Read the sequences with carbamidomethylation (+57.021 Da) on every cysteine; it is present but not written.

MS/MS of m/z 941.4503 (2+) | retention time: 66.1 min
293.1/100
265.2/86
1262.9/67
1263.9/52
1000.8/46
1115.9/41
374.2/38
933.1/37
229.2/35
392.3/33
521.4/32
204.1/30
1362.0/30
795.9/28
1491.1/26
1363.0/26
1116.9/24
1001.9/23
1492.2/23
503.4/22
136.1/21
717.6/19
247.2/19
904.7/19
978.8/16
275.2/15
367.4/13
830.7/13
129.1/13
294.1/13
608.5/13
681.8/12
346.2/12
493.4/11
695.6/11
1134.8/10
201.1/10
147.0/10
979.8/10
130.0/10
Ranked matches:
* EYVEVFDGLLSGPSYGK and a sodium ion in place of a proton (+21.982 Da), position not fixed by the fragments (probable)
Measured neutral mass: 1880.886 Da
Marked peaks:
  136.1 Y immonium
  204.1 y(2)
  265.2 a(2)
  293.1 b(2)
  367.4 y(3)
  392.3 b(3)
  493.4 a(4)
  503.4 b(4)-H2O
  521.4 b(4)
  608.5 y(6)
  681.8 y(13)²⁺
  695.6 y(7)
  795.9 y(15)²⁺
  904.7 b(7)
  978.8 y(10)
  979.8 y(10)+i
  1115.9 y(11)
  1116.9 y(11)+i
  1262.9 y(12)
  1263.9 y(12)+i
  1362.0 y(13)
  1363.0 y(13)+i
  1491.1 y(14)
  1492.2 y(14)+i

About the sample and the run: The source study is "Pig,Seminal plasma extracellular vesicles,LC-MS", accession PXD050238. The sample was taken from Sus scrofa domesticus. The sample: strain: Yorkshire; material: seminal plasma extracellular vesicles; extract: ultracentrifugation-isolated vesicles, urea lysis, FASP trypsin digest. Digestion: trypsin. Spectra from Orbitrap Fusion, fragmentation method HCD. Expect fragment mass errors of up to 0.5 m/z.